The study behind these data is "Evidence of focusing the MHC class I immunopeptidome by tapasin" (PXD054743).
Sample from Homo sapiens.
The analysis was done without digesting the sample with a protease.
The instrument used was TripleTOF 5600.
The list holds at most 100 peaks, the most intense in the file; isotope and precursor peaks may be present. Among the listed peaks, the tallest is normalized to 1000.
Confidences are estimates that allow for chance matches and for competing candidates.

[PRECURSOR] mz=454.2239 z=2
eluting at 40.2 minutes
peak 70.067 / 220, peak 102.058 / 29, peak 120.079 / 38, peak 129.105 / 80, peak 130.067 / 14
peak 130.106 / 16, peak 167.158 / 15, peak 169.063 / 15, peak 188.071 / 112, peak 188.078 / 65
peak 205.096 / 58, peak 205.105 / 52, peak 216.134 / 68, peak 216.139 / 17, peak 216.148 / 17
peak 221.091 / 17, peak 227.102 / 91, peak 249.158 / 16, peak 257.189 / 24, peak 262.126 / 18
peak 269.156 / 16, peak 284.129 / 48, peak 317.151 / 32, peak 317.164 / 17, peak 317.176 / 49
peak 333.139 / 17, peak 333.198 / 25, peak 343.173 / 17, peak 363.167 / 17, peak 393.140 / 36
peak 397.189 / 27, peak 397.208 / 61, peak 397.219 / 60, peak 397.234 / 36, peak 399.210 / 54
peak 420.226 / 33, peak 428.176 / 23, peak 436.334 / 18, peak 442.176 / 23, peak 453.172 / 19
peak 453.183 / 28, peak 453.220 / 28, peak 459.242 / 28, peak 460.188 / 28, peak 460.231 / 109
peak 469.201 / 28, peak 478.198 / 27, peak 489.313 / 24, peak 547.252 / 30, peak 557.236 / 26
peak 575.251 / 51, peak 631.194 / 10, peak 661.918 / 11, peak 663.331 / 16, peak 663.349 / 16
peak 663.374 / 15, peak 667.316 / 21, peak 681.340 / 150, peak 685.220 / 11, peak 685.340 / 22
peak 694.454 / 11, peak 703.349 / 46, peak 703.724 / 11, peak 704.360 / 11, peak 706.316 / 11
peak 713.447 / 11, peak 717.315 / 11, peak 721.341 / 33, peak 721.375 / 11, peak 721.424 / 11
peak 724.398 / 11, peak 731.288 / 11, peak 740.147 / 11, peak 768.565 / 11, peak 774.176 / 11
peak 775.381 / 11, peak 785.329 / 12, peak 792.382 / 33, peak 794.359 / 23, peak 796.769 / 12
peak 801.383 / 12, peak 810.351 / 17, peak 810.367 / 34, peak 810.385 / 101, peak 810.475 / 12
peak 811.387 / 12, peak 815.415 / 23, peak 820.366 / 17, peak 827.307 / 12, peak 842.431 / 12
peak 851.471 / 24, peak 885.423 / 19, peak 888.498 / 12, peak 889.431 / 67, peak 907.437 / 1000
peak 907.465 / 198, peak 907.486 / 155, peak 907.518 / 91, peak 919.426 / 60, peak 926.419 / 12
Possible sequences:
1. PEGGFSKW [99%]
Monoisotopic mass: 906.4236 Da
Explained intensity: 45%
Backbone bonds with an ion: 6 of 7
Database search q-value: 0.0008
Protein: Liprin-beta-2 (PPFIBP2, Q8ND30)
Organism: Homo sapiens
Measured neutral mass: 906.433 Da
Stretches of unproven order: G4-F5
Assigned peaks: 70.067 Imm-P; 120.079 Imm-F; 205.096 y1; 227.102 b2; 284.129 b3; 333.198 y2; 343.173 b7-18^2; 397.189 y7-17^2; 420.226 y3; 547.252 a6; 557.236 b6-18; 575.251 b6; 663.331 y6-18; 681.340 y6; 685.340 b7-18; 703.349 b7; 792.382 y7-18; 810.385 y7; 811.387 y7 isotope; 907.437 p